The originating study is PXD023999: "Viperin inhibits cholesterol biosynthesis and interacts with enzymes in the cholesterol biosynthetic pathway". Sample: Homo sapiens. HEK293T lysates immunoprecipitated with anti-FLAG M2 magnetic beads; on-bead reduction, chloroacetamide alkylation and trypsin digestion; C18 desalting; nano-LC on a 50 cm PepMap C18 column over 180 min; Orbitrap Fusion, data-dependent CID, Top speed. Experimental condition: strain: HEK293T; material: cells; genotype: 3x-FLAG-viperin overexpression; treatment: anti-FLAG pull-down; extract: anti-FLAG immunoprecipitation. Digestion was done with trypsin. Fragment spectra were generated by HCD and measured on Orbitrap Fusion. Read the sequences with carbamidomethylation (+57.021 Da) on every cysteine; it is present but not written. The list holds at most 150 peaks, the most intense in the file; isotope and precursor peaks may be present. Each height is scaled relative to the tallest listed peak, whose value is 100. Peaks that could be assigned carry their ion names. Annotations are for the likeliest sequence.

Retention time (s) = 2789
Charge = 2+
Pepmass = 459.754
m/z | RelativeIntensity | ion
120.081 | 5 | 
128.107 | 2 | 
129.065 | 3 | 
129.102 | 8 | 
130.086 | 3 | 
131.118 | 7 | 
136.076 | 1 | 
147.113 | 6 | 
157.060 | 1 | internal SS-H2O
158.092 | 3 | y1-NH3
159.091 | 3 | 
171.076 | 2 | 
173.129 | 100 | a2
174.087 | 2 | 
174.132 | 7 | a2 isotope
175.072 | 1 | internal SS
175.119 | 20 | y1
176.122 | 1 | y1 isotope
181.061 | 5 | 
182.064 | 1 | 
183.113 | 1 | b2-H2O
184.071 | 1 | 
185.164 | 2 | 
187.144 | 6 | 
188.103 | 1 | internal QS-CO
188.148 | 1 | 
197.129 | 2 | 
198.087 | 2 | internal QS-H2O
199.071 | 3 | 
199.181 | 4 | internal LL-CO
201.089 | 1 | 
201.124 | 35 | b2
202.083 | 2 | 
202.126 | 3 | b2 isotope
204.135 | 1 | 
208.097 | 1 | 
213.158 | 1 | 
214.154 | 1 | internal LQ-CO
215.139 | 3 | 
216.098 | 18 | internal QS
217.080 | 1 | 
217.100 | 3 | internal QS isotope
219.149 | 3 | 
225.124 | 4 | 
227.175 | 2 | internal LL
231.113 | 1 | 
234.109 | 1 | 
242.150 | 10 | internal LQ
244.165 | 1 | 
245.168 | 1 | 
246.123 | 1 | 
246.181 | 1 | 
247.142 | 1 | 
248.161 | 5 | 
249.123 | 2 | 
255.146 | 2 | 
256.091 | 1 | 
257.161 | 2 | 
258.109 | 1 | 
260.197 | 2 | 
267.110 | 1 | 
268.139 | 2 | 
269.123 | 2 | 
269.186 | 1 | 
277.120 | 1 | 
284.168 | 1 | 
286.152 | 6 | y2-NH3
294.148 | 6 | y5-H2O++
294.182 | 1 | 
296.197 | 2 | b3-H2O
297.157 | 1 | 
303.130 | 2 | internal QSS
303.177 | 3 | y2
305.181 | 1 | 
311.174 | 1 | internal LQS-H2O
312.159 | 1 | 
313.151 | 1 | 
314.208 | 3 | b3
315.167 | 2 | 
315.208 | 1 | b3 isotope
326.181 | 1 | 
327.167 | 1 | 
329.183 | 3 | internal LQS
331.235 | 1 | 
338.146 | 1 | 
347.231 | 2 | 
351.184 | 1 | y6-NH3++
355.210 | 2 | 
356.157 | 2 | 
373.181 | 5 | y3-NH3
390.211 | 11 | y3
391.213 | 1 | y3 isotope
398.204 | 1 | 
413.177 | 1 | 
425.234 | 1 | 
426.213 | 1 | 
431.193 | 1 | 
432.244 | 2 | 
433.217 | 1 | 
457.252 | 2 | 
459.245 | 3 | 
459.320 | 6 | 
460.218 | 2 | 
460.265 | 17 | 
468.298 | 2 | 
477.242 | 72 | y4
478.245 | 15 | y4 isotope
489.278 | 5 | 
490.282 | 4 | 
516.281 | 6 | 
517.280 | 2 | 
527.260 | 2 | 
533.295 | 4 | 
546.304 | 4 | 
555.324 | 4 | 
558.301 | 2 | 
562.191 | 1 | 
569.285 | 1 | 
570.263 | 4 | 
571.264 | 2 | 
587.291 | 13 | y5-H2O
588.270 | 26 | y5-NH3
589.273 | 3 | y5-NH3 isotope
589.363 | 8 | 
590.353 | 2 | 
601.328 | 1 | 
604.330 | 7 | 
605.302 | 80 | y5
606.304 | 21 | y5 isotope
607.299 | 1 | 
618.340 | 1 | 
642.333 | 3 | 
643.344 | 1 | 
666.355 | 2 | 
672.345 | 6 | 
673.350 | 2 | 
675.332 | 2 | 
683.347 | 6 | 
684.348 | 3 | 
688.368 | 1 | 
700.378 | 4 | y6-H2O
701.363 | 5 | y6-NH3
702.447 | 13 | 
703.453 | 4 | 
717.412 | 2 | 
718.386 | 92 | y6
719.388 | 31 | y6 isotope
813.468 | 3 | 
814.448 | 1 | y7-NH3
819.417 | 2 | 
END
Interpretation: SLLQSSQR - almost certain, 99%
Monoisotopic mass: 917.4930 Da | Bonds covered: 6 of 7 | Protein: Aspartate--tRNA ligase, mitochondrial (DARS2, Q6PI48) | Location: 32-39 | Taxon: Homo sapiens | Precursor neutral mass: 917.493 Da | Order not fixed by the main ion series: S1-L2